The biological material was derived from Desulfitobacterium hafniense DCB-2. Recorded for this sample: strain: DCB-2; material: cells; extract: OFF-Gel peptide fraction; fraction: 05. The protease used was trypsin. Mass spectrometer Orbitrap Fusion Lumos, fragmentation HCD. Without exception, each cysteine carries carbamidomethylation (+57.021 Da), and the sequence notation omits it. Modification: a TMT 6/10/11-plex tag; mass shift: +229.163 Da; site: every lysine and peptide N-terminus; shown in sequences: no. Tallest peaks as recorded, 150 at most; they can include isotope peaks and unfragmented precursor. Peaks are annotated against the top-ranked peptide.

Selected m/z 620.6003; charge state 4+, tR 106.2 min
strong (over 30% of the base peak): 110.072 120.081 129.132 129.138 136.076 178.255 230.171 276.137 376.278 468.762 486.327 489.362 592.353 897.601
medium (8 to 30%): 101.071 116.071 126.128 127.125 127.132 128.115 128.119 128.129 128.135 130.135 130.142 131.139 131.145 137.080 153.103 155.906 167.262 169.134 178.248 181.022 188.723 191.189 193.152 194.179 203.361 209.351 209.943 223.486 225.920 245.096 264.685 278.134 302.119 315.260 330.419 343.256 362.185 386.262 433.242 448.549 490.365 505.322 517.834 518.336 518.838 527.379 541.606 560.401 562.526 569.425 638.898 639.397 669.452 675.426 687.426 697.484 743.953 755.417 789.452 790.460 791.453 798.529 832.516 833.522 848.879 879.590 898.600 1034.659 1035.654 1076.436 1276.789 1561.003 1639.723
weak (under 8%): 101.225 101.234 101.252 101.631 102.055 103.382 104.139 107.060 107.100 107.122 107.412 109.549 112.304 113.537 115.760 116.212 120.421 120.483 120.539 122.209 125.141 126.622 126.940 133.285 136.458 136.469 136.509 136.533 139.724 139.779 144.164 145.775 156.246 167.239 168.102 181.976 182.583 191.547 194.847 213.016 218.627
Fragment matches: 102.055 is E immonium; 110.072 is H immonium; 120.081 is F immonium; 126.128 is reporter ion; 127.125 is reporter ion; 127.132 is reporter ion; 128.129 is reporter ion; 128.135 is reporter ion; 129.132 is reporter ion; 129.138 is reporter ion; 130.135 is reporter ion; 130.142 is reporter ion; 131.139 is reporter ion; 131.145 is reporter ion; 136.076 is Y immonium; 230.171 is cleaved tag; 302.119 is internal-PM[Oxidation]G; 315.260 is a1; 343.256 is b1; 376.278 is y1; 505.322 is y2; 517.834 is b8^2; 518.336 is b8^2 M+1; 518.838 is b8^2 M+2; 527.379 is b3; 592.353 is y3; 638.898 is b10^2; 639.397 is b10^2 M+1; 687.426 is b11^2; 697.484 is b5; 755.417 is y4; 789.452 is b13^2; 798.529 is b6; 879.590 is b7-H2O; 897.601 is b7; 898.600 is b7 M+1; 1034.659 is b8; 1035.654 is b8 M+1; 1276.789 is b10
Possible identities: {"LAIIGTVHIEPM[Oxidation]GFYSEK": "confident, 99%"}
PTMs: oxidation on M12; Molecular formula: C109[13C]8H185N23[15N]2O31S; Monoisotopic mass: 2478.3598 Da; Intensity explained: 52%; Bond coverage: 13 of 17; Protein match: Lipoprotein (Dhaf_1485, B8FP12); Stretches of unproven order: A2-I3, I4-G5, I9-E10, M12-G13